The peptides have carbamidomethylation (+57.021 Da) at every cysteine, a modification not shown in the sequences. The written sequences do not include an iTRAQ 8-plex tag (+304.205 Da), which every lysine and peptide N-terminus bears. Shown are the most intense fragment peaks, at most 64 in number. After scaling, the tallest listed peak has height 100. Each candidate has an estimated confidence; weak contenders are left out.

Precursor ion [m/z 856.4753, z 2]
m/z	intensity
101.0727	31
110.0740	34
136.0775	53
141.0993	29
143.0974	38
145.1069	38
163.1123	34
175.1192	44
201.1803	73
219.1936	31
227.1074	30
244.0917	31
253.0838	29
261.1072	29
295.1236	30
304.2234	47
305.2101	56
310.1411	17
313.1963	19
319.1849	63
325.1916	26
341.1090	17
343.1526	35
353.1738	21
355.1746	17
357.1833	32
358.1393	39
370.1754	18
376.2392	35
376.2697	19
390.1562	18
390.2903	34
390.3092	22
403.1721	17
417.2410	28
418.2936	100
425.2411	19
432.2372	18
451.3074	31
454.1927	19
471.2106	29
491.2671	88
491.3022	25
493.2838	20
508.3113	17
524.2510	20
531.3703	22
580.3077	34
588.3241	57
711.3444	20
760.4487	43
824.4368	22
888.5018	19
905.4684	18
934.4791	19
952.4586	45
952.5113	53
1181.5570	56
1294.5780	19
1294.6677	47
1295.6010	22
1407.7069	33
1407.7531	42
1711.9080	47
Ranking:
  ILNDQLMYLER	99%
Intensity explained: 27% | Bond coverage: 8 of 10 | Organism: Rattus norvegicus | Order taken from the database: N3-D4, L9-E10
Peak labels:
m/z 136.0775: Imm-Y
m/z 175.1192: y1
m/z 305.2101: cleaved tag
m/z 390.3092: a1
m/z 417.2410: y3
m/z 418.2936: b1
m/z 531.3703: b2
m/z 580.3077: y4
m/z 711.3444: y5
m/z 760.4487: b4
m/z 824.4368: y6
m/z 888.5018: b5
m/z 934.4791: y7-H2O
m/z 1181.5570: y9
m/z 1294.6677: y10

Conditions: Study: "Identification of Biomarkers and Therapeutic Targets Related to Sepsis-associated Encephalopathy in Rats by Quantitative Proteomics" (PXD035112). Organism: Rattus norvegicus. The sample: strain: Sprague-Dawley; material: whole brain tissue; time: 24 h after surgery; mixed groups: cecal ligation and puncture sepsis and sham surgery. The digestion used trypsin. The instrument was TripleTOF 5600.